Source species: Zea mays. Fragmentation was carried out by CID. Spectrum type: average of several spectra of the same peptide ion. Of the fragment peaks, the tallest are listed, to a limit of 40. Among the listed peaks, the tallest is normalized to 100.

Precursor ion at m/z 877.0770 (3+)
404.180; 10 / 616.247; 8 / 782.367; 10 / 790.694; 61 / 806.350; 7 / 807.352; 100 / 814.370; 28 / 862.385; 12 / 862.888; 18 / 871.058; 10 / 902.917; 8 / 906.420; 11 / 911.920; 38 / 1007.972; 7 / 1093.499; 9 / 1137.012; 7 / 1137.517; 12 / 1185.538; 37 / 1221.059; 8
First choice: TSAPSGDSYYRPVDNLVPEGYADR
How sure: 0.90
Next best: n/a
Elemental formula: C114H169N31O41
Theoretical neutral mass: 2628.2092 Da
Bond coverage: 7 of 23
Residues the ladder does not order: T1-S2, G6-D7, S8-L16, P18-R24
Annotation: 807.35: y7+ | 404.18: y7++ | 906.42: y8+ | 1093.50: y19++ | 1137.01: y20++ | 790.69: y21+++ | 1221.06: y22++ | 814.37: y22+++ | 616.25: b7+ | 862.39: b16++ | 911.92: b17++ | 902.92: b17-H2O++ | 871.06: precursor-H2O+++ | 862.89: b16++ isotope | 1137.52: y20++ isotope